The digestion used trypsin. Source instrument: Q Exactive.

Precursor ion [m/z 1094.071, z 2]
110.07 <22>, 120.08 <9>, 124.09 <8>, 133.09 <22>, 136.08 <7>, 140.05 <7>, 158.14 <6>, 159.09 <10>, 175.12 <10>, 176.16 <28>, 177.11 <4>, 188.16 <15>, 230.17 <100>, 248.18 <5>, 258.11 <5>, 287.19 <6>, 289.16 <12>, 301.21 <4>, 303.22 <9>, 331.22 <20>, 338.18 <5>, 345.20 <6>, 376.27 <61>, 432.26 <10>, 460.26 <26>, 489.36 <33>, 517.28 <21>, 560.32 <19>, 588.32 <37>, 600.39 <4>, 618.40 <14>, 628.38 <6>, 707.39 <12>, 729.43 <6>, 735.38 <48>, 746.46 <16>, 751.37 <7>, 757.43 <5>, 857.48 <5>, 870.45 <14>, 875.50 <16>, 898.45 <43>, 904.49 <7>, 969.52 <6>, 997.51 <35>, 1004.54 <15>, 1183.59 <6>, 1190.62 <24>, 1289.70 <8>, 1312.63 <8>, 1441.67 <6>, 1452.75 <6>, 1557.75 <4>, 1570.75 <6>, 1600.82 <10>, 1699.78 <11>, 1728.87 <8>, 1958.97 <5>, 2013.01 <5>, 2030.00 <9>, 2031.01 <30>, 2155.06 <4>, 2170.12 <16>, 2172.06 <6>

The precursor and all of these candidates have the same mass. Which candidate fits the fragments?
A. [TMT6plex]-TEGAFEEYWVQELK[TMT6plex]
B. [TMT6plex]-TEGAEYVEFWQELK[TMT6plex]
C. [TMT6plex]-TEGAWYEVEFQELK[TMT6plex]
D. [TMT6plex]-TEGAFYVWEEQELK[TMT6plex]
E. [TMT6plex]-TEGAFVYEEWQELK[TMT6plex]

Answer: D
Ion matches (b and y): 11 for A, 9 for B, 10 for C, 18 for D and 13 for E.

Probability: 0.99
Interpreted peaks: 120.08 imm(F), 136.08 imm(Y), 159.09 imm(W), 230.17 intact tag, 258.11 internal EQ, 303.22 a1, 331.22 b1, 376.27 y1, 432.26 a2, 460.26 b2, 489.36 y2, 517.28 b3, 560.32 a4, 588.32 b4, 600.39 y3-H2O, 618.40 y3, 707.39 a5, 729.43 y4-NH3, 735.38 b5, 746.46 y4, 857.48 y5-H2O, 870.45 a6, 875.50 y5, 898.45 b6, 969.52 a7, 997.51 b7, 1004.54 y6, 1183.59 b8, 1190.62 y7, 1312.63 b9, 1441.67 b10, 1452.75 y9